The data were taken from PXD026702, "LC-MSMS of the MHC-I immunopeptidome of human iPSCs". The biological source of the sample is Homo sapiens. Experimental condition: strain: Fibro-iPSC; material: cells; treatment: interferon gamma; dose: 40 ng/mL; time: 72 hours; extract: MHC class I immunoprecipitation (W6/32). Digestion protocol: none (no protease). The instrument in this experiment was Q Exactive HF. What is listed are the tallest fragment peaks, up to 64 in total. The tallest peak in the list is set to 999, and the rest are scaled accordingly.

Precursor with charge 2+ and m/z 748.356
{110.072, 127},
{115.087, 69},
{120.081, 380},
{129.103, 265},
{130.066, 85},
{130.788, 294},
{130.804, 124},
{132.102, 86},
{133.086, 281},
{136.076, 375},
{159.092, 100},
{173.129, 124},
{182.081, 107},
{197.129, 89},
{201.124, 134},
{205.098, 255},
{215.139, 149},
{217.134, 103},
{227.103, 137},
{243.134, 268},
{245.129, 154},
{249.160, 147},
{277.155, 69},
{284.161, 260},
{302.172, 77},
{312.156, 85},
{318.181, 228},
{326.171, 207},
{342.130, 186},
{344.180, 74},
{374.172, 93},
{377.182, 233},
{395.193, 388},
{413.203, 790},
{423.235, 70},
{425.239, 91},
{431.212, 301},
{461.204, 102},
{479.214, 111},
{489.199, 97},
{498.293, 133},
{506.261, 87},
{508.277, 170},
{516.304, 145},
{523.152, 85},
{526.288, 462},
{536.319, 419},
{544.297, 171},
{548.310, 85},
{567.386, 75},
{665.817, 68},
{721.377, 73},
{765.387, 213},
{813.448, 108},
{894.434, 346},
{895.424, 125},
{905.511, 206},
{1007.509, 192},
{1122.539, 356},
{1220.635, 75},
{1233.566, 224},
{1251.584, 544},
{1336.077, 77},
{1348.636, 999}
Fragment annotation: 1348.636 [y11+]; 1251.584 [y10+]; 536.319 [y4+]; 120.081 [immonium F]; 1122.539 [y9+]; 894.434 [y7+]; 1233.566 [y10-H2O+]; 765.387 [y6+]; 1007.509 [y8+]; 342.130 [internal PED]; 245.129 [b2+]; 217.134 [a2+]; 461.204 [a4+]; 489.199 [b4+]; 374.172 [b3+]; 423.235 [y3+]; 665.817 [b11++]
Interpretation: FPEDLENDIRTF
Probability: 99%
Runners-up: n/a
Calculated monoisotopic mass: 1494.6991 Da
Matched intensity: 36%
Bonds covered: 9 of 11
Protein: Histone acetyltransferase type B catalytic subunit (HAT1, O14929)
Residues: 40-51
Organism: Homo sapiens
Observed mass: 1494.697 Da
Order taken from the database: N7-D8, R10-T11